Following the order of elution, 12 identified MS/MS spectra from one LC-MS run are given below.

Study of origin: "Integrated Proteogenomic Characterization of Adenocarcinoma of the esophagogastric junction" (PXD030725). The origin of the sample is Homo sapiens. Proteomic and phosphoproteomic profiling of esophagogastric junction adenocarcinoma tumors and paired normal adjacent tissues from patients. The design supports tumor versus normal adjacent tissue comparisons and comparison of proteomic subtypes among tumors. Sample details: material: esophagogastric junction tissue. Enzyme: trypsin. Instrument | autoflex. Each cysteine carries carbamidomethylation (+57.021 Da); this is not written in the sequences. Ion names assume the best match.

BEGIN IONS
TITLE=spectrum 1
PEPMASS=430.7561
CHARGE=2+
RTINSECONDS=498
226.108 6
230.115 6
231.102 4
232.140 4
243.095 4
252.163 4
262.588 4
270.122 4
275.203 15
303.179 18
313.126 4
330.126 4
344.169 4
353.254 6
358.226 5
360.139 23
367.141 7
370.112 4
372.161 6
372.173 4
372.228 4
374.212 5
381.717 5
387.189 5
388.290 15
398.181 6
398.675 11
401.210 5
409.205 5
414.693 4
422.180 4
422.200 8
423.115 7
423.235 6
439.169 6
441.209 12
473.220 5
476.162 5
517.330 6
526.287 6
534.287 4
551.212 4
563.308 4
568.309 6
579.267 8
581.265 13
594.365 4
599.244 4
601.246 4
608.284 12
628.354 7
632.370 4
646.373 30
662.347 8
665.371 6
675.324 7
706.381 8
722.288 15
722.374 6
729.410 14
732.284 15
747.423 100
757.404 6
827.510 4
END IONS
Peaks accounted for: y2 = 275.203 | y3 = 388.290 | y4 = 517.330 | y5 = 646.373 | y6 = 747.423 | y6²⁺ = 374.212 | b4 = 473.220 | y5-H2O = 628.354 | y6-H2O = 729.410 | internal-TEE = 360.139 | internal-EEL = 372.173
Proposed peptide: LTEELKK
Conf.: 98%
Alternative assignments: nothing close
Modified residues: none
Calculated monoisotopic mass: 859.5015 Da
Intensity explained: 40%

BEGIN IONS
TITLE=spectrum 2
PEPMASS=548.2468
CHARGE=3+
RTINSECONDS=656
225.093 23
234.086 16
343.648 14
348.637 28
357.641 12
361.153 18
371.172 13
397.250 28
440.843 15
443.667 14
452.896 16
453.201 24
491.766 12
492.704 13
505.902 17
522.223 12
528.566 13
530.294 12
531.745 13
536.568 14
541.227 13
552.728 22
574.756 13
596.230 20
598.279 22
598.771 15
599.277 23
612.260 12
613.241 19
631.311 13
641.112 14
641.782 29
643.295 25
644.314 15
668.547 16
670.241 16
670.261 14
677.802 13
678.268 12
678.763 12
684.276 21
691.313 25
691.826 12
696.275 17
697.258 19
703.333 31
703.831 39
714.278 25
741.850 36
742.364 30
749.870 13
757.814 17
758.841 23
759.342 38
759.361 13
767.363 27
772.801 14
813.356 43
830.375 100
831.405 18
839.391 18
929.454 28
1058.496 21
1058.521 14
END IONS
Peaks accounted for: y3 = 397.250 | y5 = 644.314 | y6 = 759.342 | y7 = 830.375 | y8 = 929.454 | y9 = 1058.496 | y10²⁺ = 598.279 | y13²⁺ = 741.850 | b3 = 361.153 | b6 = 714.278 | b6²⁺ = 357.641 | b7 = 813.356 | y6-H2O²⁺ = 371.172 | b6-H2O = 696.275 | b6-H2O²⁺ = 348.637
Proposed peptide: CTVSHEVADCSHLK
Conf.: 99%
Alternative assignments: nothing close
Modified residues: only the fixed ones
Calculated monoisotopic mass: 1641.7239 Da
Intensity explained: 34%

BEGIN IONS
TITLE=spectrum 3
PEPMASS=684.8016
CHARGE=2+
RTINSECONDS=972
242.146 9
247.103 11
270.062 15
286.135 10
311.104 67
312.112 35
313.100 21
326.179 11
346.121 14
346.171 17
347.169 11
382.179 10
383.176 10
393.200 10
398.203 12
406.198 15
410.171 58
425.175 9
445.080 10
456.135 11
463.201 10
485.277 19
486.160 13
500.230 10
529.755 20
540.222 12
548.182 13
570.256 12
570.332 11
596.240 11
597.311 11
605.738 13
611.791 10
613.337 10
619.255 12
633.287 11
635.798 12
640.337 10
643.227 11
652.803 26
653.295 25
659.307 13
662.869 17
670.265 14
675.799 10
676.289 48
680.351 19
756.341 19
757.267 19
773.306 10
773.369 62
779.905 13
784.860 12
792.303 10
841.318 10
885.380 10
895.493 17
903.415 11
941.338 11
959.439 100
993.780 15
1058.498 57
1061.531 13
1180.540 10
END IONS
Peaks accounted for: y5 = 485.277 | y6 = 613.337 | y7 = 773.369 | y9 = 959.439 | y10 = 1058.498 | y10²⁺ = 529.755 | b2 = 311.104 | b3 = 410.171 | b5 = 596.240 | b8 = 941.338 | y7-NH3 = 756.341 | y8-NH3 = 885.380 | a3 = 382.179 | precursor-CH4SO²⁺ = 652.803 | precursor-H2O²⁺ = 675.799 | precursor-NH3²⁺ = 676.289 | internal-VGE = 286.135
Proposed peptide: M(+15.99)YVGECQGPGVR
Conf.: 99%
Alternative assignments: nothing close
Modified residues: oxidation on M1
Calculated monoisotopic mass: 1367.5962 Da
Intensity explained: 47%

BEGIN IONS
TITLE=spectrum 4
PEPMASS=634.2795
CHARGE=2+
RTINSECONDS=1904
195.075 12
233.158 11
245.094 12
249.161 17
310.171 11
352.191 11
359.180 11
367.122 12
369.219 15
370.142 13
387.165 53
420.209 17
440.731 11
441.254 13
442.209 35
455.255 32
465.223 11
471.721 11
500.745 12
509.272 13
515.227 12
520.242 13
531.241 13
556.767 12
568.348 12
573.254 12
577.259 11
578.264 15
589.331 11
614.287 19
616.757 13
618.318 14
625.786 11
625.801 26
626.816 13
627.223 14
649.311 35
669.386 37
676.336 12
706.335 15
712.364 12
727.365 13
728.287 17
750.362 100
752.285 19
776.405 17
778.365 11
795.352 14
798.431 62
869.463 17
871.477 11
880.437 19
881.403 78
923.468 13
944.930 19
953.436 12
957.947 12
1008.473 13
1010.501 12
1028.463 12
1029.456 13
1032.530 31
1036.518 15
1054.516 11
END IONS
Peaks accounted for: y4 = 420.209 | y6 = 649.311 | y7 = 750.362 | y8 = 881.403 | y9 = 1028.463 | b3 = 387.165 | y5-NH3 = 531.241 | b3-NH3 = 370.142
Proposed peptide: (-17.03)-QQFMTTQDASK
Conf.: 99%
Alternative assignments: nothing close
Modified residues: cyclisation to pyroglutamate on the N-terminus
Calculated monoisotopic mass: 1266.5551 Da
Intensity explained: 27%

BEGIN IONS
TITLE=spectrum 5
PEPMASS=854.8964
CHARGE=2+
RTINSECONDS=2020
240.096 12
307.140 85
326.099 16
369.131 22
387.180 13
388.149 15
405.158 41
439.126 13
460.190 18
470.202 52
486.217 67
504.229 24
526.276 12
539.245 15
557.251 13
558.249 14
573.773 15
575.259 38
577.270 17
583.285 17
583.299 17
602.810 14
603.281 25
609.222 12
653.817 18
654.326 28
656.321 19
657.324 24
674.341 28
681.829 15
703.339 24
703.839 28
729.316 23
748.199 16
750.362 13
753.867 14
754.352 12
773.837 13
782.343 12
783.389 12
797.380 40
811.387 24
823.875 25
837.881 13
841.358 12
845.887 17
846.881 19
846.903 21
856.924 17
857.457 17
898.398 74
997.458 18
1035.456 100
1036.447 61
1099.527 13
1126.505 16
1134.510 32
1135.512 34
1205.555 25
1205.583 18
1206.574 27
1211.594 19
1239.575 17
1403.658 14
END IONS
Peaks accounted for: y6 = 674.341 | y11 = 1205.555 | y11²⁺ = 603.281 | y12²⁺ = 653.817 | b5 = 504.229 | b6 = 575.259 | b10 = 1035.456 | b11 = 1134.510 | y5-NH3 = 558.249 | y6-NH3 = 657.324 | b5-H2O = 486.217 | b6-H2O = 557.251 | b8-H2O = 729.316 | precursor-H2O²⁺ = 845.887 | b11 isotope = 1135.512
Proposed peptide: ISSDTADGKCVQEGNK
Conf.: 90%
Alternative assignments: nothing close
Modified residues: only the fixed ones
Calculated monoisotopic mass: 1707.7734 Da
Intensity explained: 31%

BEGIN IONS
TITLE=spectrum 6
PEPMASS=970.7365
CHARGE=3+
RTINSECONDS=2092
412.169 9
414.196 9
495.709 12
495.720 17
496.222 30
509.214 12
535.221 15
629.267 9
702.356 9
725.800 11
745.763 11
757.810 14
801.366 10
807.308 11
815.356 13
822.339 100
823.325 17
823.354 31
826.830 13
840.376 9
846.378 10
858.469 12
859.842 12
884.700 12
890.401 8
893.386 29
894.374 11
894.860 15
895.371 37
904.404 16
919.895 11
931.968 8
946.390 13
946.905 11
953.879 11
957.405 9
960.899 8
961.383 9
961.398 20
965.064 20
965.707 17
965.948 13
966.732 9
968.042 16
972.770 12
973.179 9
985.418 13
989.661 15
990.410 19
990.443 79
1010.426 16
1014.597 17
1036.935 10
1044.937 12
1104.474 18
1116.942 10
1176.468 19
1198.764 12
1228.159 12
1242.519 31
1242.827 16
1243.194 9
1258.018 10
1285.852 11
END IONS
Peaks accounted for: y4 = 509.214 | y7 = 822.339 | y8 = 893.386 | y9 = 990.443 | y9²⁺ = 495.720 | y10 = 1104.474 | y13²⁺ = 725.800 | y15²⁺ = 826.830 | b17²⁺ = 960.899 | b19²⁺ = 1044.937 | b16-H2O²⁺ = 894.860 | b16-NH3²⁺ = 895.371 | precursor-NH3³⁺ = 965.064
Proposed peptide: AYEHALQDCLGDSCVSNPAPTDSCSR
Conf.: 90%
Alternative assignments: nothing close
Modified residues: only the fixed ones
Calculated monoisotopic mass: 2909.2015 Da
Intensity explained: 35%

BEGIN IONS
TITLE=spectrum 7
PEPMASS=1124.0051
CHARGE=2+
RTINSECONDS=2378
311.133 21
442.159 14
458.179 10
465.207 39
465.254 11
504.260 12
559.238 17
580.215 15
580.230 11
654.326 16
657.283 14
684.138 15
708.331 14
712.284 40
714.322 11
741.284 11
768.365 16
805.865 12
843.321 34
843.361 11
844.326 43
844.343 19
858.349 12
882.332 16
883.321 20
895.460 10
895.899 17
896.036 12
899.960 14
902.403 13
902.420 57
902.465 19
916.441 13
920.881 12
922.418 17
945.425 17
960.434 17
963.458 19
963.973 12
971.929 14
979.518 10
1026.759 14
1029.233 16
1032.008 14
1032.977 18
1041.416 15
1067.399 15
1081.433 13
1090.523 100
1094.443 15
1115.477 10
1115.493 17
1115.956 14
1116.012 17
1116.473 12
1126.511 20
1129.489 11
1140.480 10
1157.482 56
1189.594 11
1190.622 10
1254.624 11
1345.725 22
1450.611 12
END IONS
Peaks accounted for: y4 = 465.207 | y8 = 922.418 | y10 = 1090.523 | y11 = 1189.594 | y15²⁺ = 768.365 | y18²⁺ = 902.420 | b7 = 712.284 | b8 = 843.321 | b12 = 1157.482 | b3-H2O = 311.133 | b6-H2O = 580.230 | b9-H2O = 882.332 | b9-NH3 = 883.321 | b12-NH3 = 1140.480 | a12 = 1129.489 | precursor-NH3²⁺ = 1115.493
Proposed peptide: (+42.01)-GTQDPGNMGTGVPASEQISCAK
Conf.: 90%
Alternative assignments: nothing close
Modified residues: acetylation on the N-terminus
Calculated monoisotopic mass: 2245.9943 Da
Intensity explained: 40%

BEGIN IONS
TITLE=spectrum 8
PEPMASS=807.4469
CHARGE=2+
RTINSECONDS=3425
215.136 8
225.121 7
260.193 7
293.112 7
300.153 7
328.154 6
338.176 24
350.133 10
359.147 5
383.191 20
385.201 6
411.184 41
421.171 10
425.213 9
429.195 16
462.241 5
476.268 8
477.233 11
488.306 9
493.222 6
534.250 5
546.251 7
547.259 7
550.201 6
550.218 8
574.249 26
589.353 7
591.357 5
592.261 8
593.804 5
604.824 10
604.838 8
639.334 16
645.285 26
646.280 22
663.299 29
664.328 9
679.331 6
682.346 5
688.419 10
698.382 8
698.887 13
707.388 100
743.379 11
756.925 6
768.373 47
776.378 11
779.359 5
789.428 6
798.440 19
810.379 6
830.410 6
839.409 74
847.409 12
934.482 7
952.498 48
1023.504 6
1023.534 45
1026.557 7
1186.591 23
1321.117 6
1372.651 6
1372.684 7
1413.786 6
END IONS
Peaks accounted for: y2 = 260.193 | y4 = 488.306 | y5 = 589.353 | y6 = 688.419 | y13 = 1413.786 | y13²⁺ = 707.388 | y14²⁺ = 756.925 | b3 = 338.176 | b4 = 425.213 | b7 = 682.346 | y13-H2O²⁺ = 698.382 | y13-NH3²⁺ = 698.887 | precursor-H2O²⁺ = 798.440
Proposed peptide: TVHSGSLMLVTVELK
Conf.: 99%
Alternative assignments: nothing close
Modified residues: none
Calculated monoisotopic mass: 1612.8858 Da
Intensity explained: 24%
Likely co-fragmented peptide: ELGEYALAEYTEVK, 2+, precursor 807.90. Ions: b3 = 300.153 | b4 = 429.195 | y4 = 476.268 | b5 = 592.261 | y5 = 639.334 | b6 = 663.299 | y6 = 768.373 | b7 = 776.378 | y7 = 839.409 | y8 = 952.498 | y9 = 1023.534 | y10 = 1186.591 | y12 = 1372.651

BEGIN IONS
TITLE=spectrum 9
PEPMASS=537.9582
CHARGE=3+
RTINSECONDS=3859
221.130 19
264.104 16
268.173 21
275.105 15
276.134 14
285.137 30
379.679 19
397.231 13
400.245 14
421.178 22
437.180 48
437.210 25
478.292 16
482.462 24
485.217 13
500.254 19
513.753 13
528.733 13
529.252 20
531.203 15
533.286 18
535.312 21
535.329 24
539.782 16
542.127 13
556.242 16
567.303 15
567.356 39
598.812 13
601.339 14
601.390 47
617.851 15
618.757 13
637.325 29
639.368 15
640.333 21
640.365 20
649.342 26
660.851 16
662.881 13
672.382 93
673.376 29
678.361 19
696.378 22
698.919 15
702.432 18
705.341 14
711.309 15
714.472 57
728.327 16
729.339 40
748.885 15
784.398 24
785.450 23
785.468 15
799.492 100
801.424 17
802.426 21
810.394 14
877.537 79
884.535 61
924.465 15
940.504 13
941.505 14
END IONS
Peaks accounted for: y5 = 535.329 | y6 = 672.382 | y7 = 785.468 | y8 = 884.535 | y9²⁺ = 478.292 | y12²⁺ = 660.851 | b8 = 940.504 | b6-NH3 = 711.309 | b7-NH3 = 810.394 | b8 isotope = 941.505
Proposed peptide: KYSFMAVIHFAGLK
Conf.: 90%
Alternative assignments: nothing close
Modified residues: none
Calculated monoisotopic mass: 1610.8643 Da
Intensity explained: 18%

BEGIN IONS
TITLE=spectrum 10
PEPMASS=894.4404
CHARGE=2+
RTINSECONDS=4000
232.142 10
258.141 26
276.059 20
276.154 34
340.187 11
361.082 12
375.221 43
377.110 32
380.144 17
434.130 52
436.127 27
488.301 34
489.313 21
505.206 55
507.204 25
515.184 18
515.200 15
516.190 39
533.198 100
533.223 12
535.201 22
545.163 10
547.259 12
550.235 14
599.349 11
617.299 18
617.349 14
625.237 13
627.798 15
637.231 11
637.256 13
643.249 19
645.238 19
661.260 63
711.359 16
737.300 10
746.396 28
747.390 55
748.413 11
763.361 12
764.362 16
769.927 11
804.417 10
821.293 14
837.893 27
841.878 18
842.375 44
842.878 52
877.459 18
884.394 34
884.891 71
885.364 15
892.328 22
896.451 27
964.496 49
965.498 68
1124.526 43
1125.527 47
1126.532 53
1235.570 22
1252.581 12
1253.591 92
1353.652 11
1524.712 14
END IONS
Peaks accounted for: y2 = 232.142 | y6 = 617.299 | y7 = 764.362 | y8 = 877.459 | y15²⁺ = 837.893 | b3 = 340.187 | b6 = 711.359 | b12-H2O = 1353.652
Proposed peptide: IPELEEAELFAEGQGR
Conf.: 90%
Alternative assignments: nothing close
Modified residues: none
Calculated monoisotopic mass: 1786.8737 Da
Intensity explained: 7%
Likely co-fragmented peptide: TCDGVQCAFEELVEK, 2+, precursor 892.89. Ions: y2 = 276.154 | y3 = 375.221 | b3 = 377.110 | y5 = 617.349 | b6 = 661.260 | y6 = 746.396 | b7 = 821.293 | b8 = 892.328 | y8 = 964.496 | y9 = 1124.526 | y10 = 1252.581

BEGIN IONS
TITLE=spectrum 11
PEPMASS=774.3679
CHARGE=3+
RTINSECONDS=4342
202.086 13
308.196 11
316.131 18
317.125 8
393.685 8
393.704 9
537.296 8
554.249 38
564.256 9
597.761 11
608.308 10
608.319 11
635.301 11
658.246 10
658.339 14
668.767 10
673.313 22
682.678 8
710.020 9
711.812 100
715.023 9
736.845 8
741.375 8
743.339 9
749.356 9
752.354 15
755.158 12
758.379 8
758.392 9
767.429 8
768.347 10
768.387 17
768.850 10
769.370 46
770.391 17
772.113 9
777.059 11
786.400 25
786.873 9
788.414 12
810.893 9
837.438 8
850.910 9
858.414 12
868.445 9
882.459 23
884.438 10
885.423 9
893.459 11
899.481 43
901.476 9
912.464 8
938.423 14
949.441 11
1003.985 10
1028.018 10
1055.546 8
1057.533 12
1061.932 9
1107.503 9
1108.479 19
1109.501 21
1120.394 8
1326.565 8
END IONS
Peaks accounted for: y6 = 752.354 | y9 = 1107.503 | y9²⁺ = 554.249 | y10²⁺ = 597.761 | y12²⁺ = 711.812 | y13²⁺ = 768.347 | b6 = 673.313 | b7 = 786.400 | b8 = 899.481 | b7-H2O = 768.387 | b7-NH3 = 769.370 | b8-NH3 = 882.459 | internal-PMS = 316.131 | y13²⁺ isotope = 768.850
Proposed peptide: LQTTDNLLPMSPEEFDEVSR
Conf.: 90%
Alternative assignments: nothing close
Modified residues: none
Calculated monoisotopic mass: 2320.0893 Da
Intensity explained: 43%

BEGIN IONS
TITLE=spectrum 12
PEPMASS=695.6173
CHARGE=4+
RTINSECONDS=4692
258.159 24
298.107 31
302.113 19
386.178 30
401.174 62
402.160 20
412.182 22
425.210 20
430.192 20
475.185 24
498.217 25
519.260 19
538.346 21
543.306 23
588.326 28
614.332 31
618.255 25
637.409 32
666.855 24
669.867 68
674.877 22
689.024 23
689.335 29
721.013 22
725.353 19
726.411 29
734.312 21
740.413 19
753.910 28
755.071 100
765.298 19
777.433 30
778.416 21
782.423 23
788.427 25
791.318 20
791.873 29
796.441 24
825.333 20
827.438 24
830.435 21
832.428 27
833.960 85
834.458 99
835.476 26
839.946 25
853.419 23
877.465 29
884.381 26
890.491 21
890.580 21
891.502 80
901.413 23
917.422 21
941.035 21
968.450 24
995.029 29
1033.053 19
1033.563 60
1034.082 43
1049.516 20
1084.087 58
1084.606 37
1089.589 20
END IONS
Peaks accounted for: y4 = 538.346 | y5 = 637.409 | y11²⁺ = 669.867 | y12²⁺ = 726.411 | y14²⁺ = 833.960 | y15²⁺ = 890.491 | y18²⁺ = 1033.053 | b3 = 401.174 | b8 = 901.413 | b8-NH3 = 884.381 | a2 = 258.159 | internal-NTGE = 402.160 | internal-DVNT = 430.192 | y14²⁺ isotope = 834.458
Proposed peptide: VWDVNTGEVLNTLIHHNEAVLHLR
Conf.: 90%
Alternative assignments: nothing close
Modified residues: none
Calculated monoisotopic mass: 2778.4565 Da
Intensity explained: 28%